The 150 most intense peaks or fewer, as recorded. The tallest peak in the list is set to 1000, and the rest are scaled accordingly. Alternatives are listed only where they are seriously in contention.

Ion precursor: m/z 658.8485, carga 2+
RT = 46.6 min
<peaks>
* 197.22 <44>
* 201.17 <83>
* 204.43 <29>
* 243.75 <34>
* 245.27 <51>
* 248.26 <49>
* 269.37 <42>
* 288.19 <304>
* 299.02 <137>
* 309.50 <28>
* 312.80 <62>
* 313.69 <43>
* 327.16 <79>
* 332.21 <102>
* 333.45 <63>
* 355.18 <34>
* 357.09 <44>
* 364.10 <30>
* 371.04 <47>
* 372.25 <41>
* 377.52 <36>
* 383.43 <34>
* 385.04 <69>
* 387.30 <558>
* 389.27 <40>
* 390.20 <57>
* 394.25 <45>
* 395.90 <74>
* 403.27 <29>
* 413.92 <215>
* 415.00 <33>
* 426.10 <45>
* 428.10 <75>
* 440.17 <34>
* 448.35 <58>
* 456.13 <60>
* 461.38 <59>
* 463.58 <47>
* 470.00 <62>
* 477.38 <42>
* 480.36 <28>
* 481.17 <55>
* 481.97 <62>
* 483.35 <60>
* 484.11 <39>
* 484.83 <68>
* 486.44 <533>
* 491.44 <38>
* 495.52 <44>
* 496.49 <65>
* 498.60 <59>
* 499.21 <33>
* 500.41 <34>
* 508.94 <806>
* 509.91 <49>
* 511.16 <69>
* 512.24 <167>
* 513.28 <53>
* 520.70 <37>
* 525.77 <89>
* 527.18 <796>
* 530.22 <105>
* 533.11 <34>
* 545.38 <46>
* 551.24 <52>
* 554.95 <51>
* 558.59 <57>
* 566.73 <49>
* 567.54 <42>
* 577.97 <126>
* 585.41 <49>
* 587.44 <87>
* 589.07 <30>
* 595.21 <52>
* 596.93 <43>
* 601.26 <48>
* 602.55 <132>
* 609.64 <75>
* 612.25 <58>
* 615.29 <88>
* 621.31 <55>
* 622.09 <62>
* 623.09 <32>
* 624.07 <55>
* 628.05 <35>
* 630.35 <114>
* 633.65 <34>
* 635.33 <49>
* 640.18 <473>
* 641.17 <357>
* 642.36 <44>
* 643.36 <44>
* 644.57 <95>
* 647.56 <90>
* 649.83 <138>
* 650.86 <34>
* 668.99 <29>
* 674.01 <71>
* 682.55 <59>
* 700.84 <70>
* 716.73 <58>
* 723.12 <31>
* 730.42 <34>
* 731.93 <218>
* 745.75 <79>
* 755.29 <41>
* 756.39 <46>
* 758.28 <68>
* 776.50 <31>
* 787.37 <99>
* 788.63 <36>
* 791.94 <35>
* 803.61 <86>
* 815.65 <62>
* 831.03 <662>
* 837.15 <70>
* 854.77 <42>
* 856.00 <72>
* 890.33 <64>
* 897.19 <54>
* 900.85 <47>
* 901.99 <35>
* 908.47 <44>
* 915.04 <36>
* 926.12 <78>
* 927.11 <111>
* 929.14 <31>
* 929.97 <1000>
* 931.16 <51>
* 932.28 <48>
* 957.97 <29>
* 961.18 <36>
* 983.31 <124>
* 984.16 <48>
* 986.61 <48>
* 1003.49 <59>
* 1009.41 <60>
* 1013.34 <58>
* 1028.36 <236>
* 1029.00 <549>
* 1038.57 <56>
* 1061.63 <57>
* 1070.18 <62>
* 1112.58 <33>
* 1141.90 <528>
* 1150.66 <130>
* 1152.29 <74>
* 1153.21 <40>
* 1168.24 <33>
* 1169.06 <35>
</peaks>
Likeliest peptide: (ac)-AAAEEM(ox)AVVVLR (prob. 99%)
PTMs: acetylation on the N-terminus and oxidation on M6
Theoretical neutral mass: 1315.6806 Da
Mass error: +1.4 ppm
Explained intensity: 20%
Measured neutral mass: 1315.682 Da
Order not shown by the fragments: A2-A7, L11-R12
Annotation: 288.19 = y2, 602.55 = y11(2+), 649.83 = precursor-18(2+), 731.93 = b7, 831.03 = b8, 929.97 = b9, 931.16 = b9 13C, 1029.00 = b10

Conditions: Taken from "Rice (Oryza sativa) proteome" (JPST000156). Organism of origin: Oryza sativa. Conditions of this sample: material: undifferentiated cultured cells; extract: tryptic digest; fraction: SCX flow-through. Protein digestion was performed with trypsin. MS2 spectra: CID, acquired on LTQ Orbitrap. Fragments were measured at unit resolution, so match them within 0.5 m/z.